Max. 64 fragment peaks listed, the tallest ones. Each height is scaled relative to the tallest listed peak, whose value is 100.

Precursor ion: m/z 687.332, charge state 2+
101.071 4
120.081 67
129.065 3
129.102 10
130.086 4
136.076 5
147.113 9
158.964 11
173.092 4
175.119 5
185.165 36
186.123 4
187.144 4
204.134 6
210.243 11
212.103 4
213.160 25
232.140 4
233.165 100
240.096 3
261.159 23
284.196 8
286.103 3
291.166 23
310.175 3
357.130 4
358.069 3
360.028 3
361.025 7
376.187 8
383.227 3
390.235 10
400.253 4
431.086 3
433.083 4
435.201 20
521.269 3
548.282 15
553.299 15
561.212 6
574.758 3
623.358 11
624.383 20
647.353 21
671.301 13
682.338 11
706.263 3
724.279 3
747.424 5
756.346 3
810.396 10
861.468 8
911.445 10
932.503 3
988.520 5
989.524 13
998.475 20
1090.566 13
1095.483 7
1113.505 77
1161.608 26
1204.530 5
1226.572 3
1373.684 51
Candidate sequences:
#1 FIDSTQEYVSGK | 99%
Mods: none | Calculated mass: 1372.6511 Da | Matched intensity: 51% | Bonds covered: 10 of 11 | Protein match: Argininosuccinate synthase (argG, A0A2K5AS00) | Taxon: Candidatus Nitrosocaldus | Observed mass: 1372.649 Da | Order taken from the database: F1-I2
Interpreted peaks: [(101.071, "imm. Q"), (120.081, "imm. F"), (129.102, "y_1-H2O"), (130.086, "y_1-NH3"), (136.076, "imm. Y"), (147.113, "y_1"), (186.123, "y_2-H2O"), (204.134, "y_2"), (233.165, "a_2"), (261.159, "b_2"), (291.166, "y_3"), (376.187, "b_3"), (390.235, "y_4"), (553.299, "y_5"), (682.338, "y_6"), (810.396, "y_7"), (911.445, "y_8"), (998.475, "y_9"), (1095.483, "y_10-H2O"), (1113.505, "y_10")]

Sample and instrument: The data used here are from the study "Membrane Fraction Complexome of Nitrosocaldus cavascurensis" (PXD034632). The specimen is from Candidatus Nitrosocaldus cavascurensis. Experimental condition: material: cell membrane fraction; medium: freshwater medium with 1 mM ammonium chloride and 1 mM pyruvate; setting: bioreactor batch culture at 68 °C, pH 7.0; extract: n-dodecyl-beta-D-maltoside solubilized membrane proteins, blue-native PAGE gel bands. Peptides were produced with trypsin as the protease. Instrument used: Q Exactive HF. The peak lists were processed by MaxQuant, which moves fragments of known charge to their 1+ m/z.